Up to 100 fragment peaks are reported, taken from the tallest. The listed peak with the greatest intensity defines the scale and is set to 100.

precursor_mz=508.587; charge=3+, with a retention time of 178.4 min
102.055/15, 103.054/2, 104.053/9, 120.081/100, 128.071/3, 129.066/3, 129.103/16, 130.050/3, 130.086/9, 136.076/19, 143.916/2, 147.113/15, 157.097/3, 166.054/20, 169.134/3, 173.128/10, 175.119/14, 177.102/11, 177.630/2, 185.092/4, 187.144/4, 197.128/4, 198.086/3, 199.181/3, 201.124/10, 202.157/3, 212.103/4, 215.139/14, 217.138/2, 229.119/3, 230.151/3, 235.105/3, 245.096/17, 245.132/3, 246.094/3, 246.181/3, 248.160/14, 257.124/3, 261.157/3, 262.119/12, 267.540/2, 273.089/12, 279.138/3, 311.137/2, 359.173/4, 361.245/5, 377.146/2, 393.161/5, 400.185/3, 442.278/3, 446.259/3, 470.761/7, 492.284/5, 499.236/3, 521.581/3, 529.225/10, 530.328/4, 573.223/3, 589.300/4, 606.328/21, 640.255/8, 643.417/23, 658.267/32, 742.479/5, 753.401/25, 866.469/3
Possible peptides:
  SPNTEEIFNMLTK: confident
Calculated mass: 1522.7337 Da
Bond coverage: 10 of 12
Neutral mass: 1522.739 Da
Residues whose order the peaks leave open: S1-P2, N3-T4
Interpreted peaks:
147.113 y1
248.160 y2
361.245 y3
492.284 y4
606.328 y5
753.401 y6
185.092 b2
400.185 b4
529.225 b5
658.267 b6
129.103 y1-18
130.086 y1-17
230.151 y2-18
589.300 y5-17
640.255 b6-18
157.097 a2
187.144 internal-LT-28
197.128 internal-LT-18
212.103 internal-PN
215.139 internal-LT
217.138 internal-ML-28
245.132 internal-ML
261.157 internal-IF
262.119 internal-FN
359.173 internal-NML
393.161 internal-FNM
102.055 immonium E
104.053 immonium M
120.081 immonium F

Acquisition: Material from Homo sapiens was analysed. Sample details: material: colorectal tissue, microdissected cells (FFPE); clinical group: cancer. Proteins were proteolysed with trypsin. Fragmentation used: HCD.